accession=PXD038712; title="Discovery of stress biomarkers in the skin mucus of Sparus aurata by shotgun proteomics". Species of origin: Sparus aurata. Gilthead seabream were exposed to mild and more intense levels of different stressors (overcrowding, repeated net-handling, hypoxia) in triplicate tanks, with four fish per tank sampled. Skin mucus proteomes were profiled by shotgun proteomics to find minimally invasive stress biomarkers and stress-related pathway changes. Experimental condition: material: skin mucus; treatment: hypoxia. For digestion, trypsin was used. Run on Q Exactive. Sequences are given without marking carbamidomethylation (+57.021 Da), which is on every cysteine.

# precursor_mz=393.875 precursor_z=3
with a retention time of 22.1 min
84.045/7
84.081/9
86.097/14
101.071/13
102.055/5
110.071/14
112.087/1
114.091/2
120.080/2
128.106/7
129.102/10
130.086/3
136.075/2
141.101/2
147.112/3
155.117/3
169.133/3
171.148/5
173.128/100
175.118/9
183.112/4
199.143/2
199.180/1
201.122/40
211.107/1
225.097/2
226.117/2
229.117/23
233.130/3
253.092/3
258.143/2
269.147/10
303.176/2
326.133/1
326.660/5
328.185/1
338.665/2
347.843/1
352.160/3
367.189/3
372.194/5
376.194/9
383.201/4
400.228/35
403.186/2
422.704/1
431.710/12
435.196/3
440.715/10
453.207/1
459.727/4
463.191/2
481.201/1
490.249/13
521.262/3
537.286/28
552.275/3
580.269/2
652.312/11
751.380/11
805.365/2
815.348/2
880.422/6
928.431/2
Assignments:
84.045: E-H2O immonium
101.071: Q immonium
102.055: E immonium
110.071: H immonium
112.087: R-NH3 immonium
171.148: VV-CO internal
173.128: a2+
175.118: y1+
183.112: b2-H2O+
199.143: VV internal
201.122: b2+
211.107: VE-H2O internal
225.097: DH-CO internal
226.117: PQ internal
229.117: VE internal
253.092: DH internal
269.147: y4++
303.176: y2+
326.660: y5++
328.185: VVE internal
352.160: VDH internal
367.189: y6-H2O++
376.194: y6++
383.201: y3-NH3+
400.228: y3+
431.710: y7-H2O++
440.715: y7++
481.201: EVDH internal
490.249: y8++
537.286: y4+
652.312: y5+
751.380: y6+
880.422: y7+
Sequence: TVVEVDHPQR
Confidence in the match: almost certain
Alternatives: n/a
PTMs: none
Chemical formula: C50H82N16O17
Calculated monoisotopic mass: 1178.6044 Da
Share of listed intensity explained: 80%
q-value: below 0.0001
Protein: Envoplakin-like (LOC115575925, A0A671U1W8)
Protein positions: 176-185
Species: Sparus aurata
Precursor neutral mass: 1178.603 Da
Stretches of unproven order: T1-V2